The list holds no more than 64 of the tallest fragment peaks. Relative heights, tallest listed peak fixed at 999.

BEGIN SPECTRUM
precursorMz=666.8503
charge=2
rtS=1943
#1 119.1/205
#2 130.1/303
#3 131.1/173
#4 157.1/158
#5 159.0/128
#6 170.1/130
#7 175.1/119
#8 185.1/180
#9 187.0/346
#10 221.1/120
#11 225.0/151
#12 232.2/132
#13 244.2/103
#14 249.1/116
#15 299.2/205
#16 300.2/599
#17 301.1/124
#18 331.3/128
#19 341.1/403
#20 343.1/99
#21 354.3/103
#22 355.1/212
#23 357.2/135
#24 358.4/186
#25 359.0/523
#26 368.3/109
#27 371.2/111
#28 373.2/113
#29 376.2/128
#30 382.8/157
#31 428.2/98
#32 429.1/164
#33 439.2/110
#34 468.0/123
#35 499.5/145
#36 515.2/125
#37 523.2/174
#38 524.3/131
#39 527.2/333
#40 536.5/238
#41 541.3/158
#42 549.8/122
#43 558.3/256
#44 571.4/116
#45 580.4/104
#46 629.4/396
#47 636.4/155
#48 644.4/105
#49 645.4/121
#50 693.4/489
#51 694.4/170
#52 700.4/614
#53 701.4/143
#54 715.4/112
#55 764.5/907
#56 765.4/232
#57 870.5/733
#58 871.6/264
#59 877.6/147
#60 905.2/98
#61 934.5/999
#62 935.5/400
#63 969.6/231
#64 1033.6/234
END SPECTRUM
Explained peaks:
175.1 y1
232.2 y2
376.2 y4
523.2 y5
636.4 y6
693.4 y7
764.5 y8
382.8 y8²⁺
877.6 y9
934.5 y10
1033.6 y11
187.0 b2
300.2 b3
157.1 y1-H2O
159.0 a2
371.2 a4
428.2 a5
541.3 a6
439.2 y9²⁺ or b5-NH3
694.4 y7 iso1
765.4 y8 iso1
935.5 y10 iso1
Best hit: GEIVGIAGLM[Oxidation]GSGR
Conf.: 0.99
Other contenders: nothing close
Modified residues: oxidation on M10 | Elemental formula: C55H97N17O19S | Calculated mass: 1331.6867 Da | Explained intensity: 42% | Cleavages seen: 11 of 13 | From protein: ABC transporter related (Ccel_1986, B8I3J1) | Protein positions: 289-302 | Order not shown by the fragments: G1-E2, G11-S12

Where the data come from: Proteolytic enzyme: trypsin. Fragment spectra were generated by HCD and measured on LTQ Orbitrap Elite. Fragment tolerance: 0.5 m/z.